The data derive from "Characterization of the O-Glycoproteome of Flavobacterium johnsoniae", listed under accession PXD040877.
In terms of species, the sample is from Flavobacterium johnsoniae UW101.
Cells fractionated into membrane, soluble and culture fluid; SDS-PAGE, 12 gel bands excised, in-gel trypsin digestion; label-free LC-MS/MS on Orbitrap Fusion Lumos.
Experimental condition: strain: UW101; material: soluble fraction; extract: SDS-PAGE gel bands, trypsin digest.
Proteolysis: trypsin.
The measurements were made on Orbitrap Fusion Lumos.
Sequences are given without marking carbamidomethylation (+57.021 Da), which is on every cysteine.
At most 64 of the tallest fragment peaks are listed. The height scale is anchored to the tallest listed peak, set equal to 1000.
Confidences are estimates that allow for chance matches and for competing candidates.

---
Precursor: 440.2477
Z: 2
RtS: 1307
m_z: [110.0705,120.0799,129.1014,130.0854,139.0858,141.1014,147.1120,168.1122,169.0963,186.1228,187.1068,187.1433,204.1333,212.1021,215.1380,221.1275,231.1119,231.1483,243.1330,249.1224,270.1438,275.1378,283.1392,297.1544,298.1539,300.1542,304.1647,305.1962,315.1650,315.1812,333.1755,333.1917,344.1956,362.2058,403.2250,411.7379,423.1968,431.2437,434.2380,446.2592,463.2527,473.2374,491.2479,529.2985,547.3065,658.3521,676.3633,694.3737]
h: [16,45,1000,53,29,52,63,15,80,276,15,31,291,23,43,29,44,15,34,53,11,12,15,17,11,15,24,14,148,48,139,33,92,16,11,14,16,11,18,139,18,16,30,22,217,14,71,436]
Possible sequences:
- GKFTLEGK, 0.99
Molecular formula: C40H66N10O12
Precursor mass error: -6.0 ppm
Intensity explained: 93%
Bond coverage: 7 of 7
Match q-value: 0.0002
Stretches of unproven order: none
Peak assignments:
mz,ion
120.0799,imm. F
129.1014,y1-H2O
130.0854,y1-NH3
147.1120,y1
168.1122,b2-H2O
169.0963,b2-NH3
186.1228,b2
187.1068,y2-NH3
187.1433,int. TL-CO
204.1333,y2
215.1380,int. TL
221.1275,int. FT-CO
231.1119,int. FT-H2O
243.1330,int. LE
249.1224,int. FT
300.1542,int. LEG
305.1962,a3
315.1650,y3-H2O
315.1812,b3-H2O
333.1755,y3
333.1917,b3
344.1956,int. FTL-H2O
362.2058,int. FTL
403.2250,y7-NH3²⁺
411.7379,y7²⁺
431.2437,parent-H2O²⁺
434.2380,b4
446.2592,y4
491.2479,int. FTLE
529.2985,y5-H2O
547.3065,y5
658.3521,b6-H2O
676.3633,b6
694.3737,y6